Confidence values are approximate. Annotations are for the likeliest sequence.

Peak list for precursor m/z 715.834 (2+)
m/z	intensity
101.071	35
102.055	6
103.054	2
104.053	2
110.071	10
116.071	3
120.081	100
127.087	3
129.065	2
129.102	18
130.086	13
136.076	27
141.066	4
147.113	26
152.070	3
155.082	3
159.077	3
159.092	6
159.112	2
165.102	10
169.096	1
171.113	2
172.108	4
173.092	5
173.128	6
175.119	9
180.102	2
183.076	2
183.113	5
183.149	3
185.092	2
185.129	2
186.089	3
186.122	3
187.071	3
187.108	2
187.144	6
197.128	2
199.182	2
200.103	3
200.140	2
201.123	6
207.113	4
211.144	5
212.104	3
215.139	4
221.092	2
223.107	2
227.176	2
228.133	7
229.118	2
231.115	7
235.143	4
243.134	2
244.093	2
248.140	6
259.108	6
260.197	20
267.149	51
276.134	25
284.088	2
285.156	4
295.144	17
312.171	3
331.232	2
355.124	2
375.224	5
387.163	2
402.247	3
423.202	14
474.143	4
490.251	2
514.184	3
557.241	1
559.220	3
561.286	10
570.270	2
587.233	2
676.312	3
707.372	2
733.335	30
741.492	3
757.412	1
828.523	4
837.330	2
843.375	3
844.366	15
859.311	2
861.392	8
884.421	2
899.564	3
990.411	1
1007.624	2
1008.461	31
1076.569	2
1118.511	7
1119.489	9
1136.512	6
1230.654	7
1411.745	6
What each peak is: 120.081 F immonium, 267.149 a2, 101.071 Q immonium, 1008.461 y9, 733.335 y7, 147.113 y1, 276.134 internal-FQ, 260.197 y2, 129.102 y1-H2O, 295.144 b2, 844.366 y8-NH3, 423.202 b3, 130.086 y1-NH3, 561.286 y5, 1119.489 y10-NH3, 861.392 y8, 1118.511 y10-H2O, 201.123 internal-DL-CO, 248.140 internal-FQ-CO, 1136.512 y10, 375.224 y3, 187.071 internal-DA, 159.077 internal-DA-CO, 843.375 y8-H2O, 186.089 internal-QG, 676.312 y6, 244.093 internal-GDA, 229.118 internal-DL, 490.251 y4, 570.270 b4
Sequence: FFQFQGDADDLK (0.99)
Molecular formula: C66H91N15O21; Calculated mass: 1429.6514 Da; Matched intensity: 64%; Bond coverage: 10 of 11; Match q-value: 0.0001; Taxon: Danio rerio; Observed mass: 1429.653 Da; Residues whose order the peaks leave open: none

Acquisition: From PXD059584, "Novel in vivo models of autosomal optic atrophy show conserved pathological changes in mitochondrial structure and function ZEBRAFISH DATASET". Species: Danio rerio. Protein digestion was performed with trypsin. The mass spectrometer was Q Exactive. Fragments with a clear isotope pattern were recalculated as singly charged ions.